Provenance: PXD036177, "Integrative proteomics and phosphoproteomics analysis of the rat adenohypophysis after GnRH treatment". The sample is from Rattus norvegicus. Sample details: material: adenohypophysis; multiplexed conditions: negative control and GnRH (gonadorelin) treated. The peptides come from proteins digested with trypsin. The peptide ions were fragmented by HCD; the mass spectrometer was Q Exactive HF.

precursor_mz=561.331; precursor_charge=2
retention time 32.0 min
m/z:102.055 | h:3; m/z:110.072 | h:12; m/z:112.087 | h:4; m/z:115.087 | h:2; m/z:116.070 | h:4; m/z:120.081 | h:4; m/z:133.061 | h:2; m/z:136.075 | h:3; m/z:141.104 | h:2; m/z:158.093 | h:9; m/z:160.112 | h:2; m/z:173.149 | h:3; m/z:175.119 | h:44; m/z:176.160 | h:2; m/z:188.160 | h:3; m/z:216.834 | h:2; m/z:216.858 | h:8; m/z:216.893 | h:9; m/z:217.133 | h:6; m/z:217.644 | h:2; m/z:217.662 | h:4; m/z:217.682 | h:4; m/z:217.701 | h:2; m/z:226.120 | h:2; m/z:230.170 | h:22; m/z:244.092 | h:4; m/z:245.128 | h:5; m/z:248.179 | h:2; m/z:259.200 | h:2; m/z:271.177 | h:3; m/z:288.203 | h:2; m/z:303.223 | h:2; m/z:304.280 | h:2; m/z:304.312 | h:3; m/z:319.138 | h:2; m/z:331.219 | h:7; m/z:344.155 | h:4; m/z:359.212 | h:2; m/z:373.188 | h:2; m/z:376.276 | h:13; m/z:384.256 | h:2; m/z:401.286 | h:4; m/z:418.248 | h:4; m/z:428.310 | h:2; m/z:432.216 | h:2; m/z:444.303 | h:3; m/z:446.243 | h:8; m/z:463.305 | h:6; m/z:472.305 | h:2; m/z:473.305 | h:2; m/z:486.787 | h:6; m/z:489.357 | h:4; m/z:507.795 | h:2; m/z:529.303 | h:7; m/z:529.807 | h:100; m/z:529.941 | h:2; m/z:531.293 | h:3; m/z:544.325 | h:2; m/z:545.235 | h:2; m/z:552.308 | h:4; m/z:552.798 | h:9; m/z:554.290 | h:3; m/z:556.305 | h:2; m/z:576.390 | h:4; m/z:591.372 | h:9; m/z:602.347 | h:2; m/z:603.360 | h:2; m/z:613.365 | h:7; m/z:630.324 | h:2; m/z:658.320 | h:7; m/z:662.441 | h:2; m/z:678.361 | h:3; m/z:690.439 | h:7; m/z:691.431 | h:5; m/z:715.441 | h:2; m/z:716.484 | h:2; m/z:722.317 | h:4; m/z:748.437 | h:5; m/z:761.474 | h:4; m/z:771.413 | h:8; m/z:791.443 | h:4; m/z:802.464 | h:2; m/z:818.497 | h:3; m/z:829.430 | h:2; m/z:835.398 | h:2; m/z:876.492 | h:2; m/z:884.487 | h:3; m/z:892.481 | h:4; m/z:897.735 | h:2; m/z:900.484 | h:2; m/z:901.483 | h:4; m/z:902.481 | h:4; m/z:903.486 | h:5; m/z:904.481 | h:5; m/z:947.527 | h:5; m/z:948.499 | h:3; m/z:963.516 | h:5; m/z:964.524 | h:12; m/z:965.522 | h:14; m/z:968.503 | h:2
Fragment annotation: y1 = 175.119, y4 = 432.216, y5 = 531.293, y6 = 678.361, y7 = 791.443, b1 = 331.219, b2 = 444.303, b3 = 591.372, b4 = 690.439, b5 = 761.474, b6 = 818.497, y1-NH3 = 158.093, y3-NH3 = 344.155, a1 = 303.223, a4 = 662.441, E immonium = 102.055, R-NH3 immonium = 112.087, F immonium = 120.081, cleaved tag = 230.170
Call: [TMT6plex]-TLFVAGER, probability 99%
Elemental formula: C48[13C]4H85N12[15N]O14
Monoisotopic mass: 1120.6443 Da
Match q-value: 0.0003
Source protein: Acyl-CoA synthetase short-chain family member 3, mitochondrial (Acss3, A0A0G2K047)
Protein positions: 416-423
Measured neutral mass: 1120.647 Da
Order not fixed by the main ion series: none